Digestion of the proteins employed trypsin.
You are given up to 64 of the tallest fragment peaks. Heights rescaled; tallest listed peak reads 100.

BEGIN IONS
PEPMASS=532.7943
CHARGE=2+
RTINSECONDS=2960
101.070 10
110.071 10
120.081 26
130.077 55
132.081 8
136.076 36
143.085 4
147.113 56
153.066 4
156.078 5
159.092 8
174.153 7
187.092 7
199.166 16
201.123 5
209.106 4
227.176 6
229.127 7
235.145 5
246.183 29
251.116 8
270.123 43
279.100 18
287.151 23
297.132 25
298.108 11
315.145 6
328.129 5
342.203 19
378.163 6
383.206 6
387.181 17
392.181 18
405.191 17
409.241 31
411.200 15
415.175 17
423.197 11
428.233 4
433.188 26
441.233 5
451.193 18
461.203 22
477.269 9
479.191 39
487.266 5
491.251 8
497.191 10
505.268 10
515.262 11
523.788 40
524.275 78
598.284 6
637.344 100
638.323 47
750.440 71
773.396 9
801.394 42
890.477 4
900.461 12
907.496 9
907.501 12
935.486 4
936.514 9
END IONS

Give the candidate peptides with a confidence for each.
1) QWLIDYVK, firm, 99%

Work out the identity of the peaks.
a1+ at 101.070, Imm-Y at 136.076, y1+ at 147.113, Imm-W at 159.092, int(LI) at 227.176, y2+ at 246.183, a2+ at 287.151, b2-H2O+ at 297.132, b2+ at 315.145, int(LID) at 342.203, int(DYV) at 378.163, int(IDY) at 392.181, y3+ at 409.241, b3-NH3+ at 411.200, b3+ at 428.233, int(IDYV) at 491.251, int(LIDY) at 505.268, precursor-H2O++ at 523.788, y4+ at 524.275, y5+ at 637.344, b5-H2O+ at 638.323, y6+ at 750.440, b6-H2O+ at 801.394, b7-H2O+ at 900.461, y7+ at 936.514